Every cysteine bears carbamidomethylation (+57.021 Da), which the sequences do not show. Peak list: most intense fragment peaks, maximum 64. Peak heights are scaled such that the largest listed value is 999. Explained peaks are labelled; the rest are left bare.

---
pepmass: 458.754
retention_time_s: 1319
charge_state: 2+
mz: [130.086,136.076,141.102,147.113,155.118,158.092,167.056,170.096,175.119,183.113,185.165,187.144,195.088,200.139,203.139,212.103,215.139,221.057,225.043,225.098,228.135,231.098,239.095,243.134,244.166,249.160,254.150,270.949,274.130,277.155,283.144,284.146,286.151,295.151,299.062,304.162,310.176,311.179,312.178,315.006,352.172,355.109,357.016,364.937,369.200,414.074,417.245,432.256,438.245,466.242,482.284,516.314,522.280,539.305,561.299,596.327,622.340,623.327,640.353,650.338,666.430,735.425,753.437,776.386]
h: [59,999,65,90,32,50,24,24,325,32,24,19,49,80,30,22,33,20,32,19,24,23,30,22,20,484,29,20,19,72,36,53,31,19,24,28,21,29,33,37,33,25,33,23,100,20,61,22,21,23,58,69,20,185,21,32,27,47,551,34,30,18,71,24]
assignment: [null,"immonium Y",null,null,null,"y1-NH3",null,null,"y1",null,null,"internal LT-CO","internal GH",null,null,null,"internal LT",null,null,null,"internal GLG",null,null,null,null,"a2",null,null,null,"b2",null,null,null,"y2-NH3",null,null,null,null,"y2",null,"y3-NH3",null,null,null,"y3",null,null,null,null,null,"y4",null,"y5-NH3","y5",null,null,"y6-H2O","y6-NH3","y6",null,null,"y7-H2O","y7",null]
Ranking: {"YLTGLGHR": "confident, 99%"}
Theoretical neutral mass: 915.4926 Da | Explained intensity: 69% | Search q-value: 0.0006 | Specificity: one end was not made by the enzyme

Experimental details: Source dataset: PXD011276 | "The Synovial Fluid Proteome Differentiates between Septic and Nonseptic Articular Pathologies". Species: Equus caballus. Synovial fluid treated with hyaluronidase, low-abundance proteins enriched with ProteoMiner beads, on-bead trypsin digestion with RapiGest; nano-LC C18 2 h gradient, Q Exactive HF positive DDA top12 HCD; Progenesis QI label-free quantification. Sample conditions: material: synovial fluid; health: osteochondrosis; extract: ProteoMiner low-abundance protein enrichment, on-bead tryptic digest. Digested with trypsin.